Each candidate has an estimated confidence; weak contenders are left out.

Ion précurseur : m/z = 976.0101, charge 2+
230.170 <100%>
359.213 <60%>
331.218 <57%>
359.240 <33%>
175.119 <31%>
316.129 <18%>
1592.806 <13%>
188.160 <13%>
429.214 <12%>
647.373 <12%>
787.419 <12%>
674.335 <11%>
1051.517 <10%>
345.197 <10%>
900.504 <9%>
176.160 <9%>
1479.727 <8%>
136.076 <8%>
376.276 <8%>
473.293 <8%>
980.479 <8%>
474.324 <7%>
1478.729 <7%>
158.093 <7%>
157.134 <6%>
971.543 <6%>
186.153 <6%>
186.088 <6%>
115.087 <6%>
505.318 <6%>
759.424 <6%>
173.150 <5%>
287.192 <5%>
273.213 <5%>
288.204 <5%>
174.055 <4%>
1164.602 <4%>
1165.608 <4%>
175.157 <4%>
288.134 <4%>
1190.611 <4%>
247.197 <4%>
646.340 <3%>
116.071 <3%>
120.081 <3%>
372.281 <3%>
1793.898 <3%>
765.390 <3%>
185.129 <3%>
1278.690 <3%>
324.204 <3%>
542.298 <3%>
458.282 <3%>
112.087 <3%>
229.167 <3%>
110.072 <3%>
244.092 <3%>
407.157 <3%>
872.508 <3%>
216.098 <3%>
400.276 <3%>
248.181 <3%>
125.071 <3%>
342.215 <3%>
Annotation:
175.119  y1
288.204  y2
359.240  y3
765.390  y6
980.479  y8
1051.517  y9
1164.602  y10
359.213  b1
674.335  b3
787.419  b4
900.504  b5
971.543  b6
158.093  y1-NH3
342.215  y3-NH3
1478.729  y12-NH3
331.218  a1
646.340  a3
759.424  a4
872.508  a5
157.134  int LA-CO
185.129  int LA
216.098  int SQ
244.092  int QD
288.134  int PW[Dioxidation]-CO
316.129  int PW[Dioxidation]
407.157  int YQD
429.214  int PW[Dioxidation]L
542.298  int PW[Dioxidation]LL
112.087  Imm-R-NH3
136.076  Imm-Y
230.170  cleaved tag
1165.608  y10 13C
1479.727  y12-NH3 13C
Proposed peptide: [TMT6plex]-EPW[Dioxidation]LLASQYQDAIR (0.90)
Monoisotopic mass: 1950.0050 Da | Mass error: +0.3 ppm | Intensity explained: 73% | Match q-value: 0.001 | Precursor neutral mass: 1950.006 Da | Order not fixed by the main ion series: P2-W3, S7-Q8, Y9-D11

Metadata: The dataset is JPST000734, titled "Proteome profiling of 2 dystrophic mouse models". Organism of origin: Mus musculus. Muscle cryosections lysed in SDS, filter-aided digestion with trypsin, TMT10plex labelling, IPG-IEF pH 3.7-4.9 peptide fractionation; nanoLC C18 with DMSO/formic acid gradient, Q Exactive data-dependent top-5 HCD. The proteins had been digested by trypsin. Fragmentation was carried out by HCD, with Q Exactive as the instrument.